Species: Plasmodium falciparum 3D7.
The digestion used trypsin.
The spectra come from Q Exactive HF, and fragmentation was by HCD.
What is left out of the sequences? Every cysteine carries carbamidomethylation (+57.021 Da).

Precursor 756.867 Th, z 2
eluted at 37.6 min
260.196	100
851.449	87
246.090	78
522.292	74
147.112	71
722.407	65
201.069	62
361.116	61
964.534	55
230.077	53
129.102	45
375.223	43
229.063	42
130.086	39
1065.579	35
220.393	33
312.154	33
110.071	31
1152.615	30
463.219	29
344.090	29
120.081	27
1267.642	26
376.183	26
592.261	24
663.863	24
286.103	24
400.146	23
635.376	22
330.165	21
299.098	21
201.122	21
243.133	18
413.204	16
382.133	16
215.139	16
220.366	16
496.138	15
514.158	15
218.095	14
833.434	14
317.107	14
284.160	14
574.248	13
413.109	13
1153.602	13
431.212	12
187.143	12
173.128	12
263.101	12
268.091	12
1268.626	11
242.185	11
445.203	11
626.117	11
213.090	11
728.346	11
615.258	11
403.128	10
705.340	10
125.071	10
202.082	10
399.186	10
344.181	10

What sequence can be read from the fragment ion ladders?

For the precursor at m/z 756.867 in charge state 2+, the neutral mass is 1511.719 Da.

Take water plus a proton (19.018) as the start and read the y series from the C-terminus:
y1 147.112: +128.094 = K
y2 260.196: +113.084 = L/I
y3 375.223: +115.027 = D
y4 522.292: +147.069 = F
y5 635.376: +113.084 = L/I
y6 722.407: +87.031 = S
y7 851.449: +129.042 = E
y8 964.534: +113.085 = L/I
y9 1065.579: +101.045 = T
y10 1152.615: +87.036 = S
y11 1267.642: +115.027 = D
From the final y ion to the whole peptide (MH+): 245.08 = a gap that fits M + N (order open)

b series from the N-terminal end, starting value H+ (1.007):
b2 246.090: +245.083 = a gap that fits M + N (order open)
b3 361.116: +115.026 = D

Putting the steps together: <245.083>DSTLESLFDLK. This is not a full sequence. Each L may be isoleucine.

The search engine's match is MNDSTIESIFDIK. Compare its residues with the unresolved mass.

- MN: calculated 245.083, observed 245.083
The whole peptide comes to 1511.718 Da, against 1511.719 measured.

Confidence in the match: 0.99
Assigned peaks:
m/z 120.081: Imm-F
m/z 129.102: y1-H2O
m/z 130.086: y1-NH3
m/z 147.112: y1
m/z 173.128: int(SI-CO)
m/z 187.143: int(TI-CO)
m/z 201.122: int(SI)
m/z 202.082: int(ND-CO)
m/z 215.139: int(TI)
m/z 218.095: a2
m/z 229.063: b2-NH3
m/z 230.077: int(ND)
m/z 242.185: y2-H2O
m/z 243.133: int(IE)
m/z 246.090: b2
m/z 260.196: y2
m/z 263.101: int(FD)
m/z 299.098: int(NDS-H2O)
m/z 312.154: int(IES-H2O)
m/z 317.107: int(NDS)
m/z 330.165: int(IES)
m/z 344.090: b3-NH3
m/z 344.181: int(TIE)
m/z 361.116: b3
m/z 375.223: y3
m/z 376.183: int(IFD)
m/z 431.212: int(STIE)
m/z 463.219: int(SIFD)
m/z 522.292: y4
m/z 635.376: y5
m/z 722.407: y6
m/z 833.434: y7-H2O
m/z 851.449: y7
m/z 964.534: y8
m/z 1065.579: y9
m/z 1152.615: y10
m/z 1267.642: y11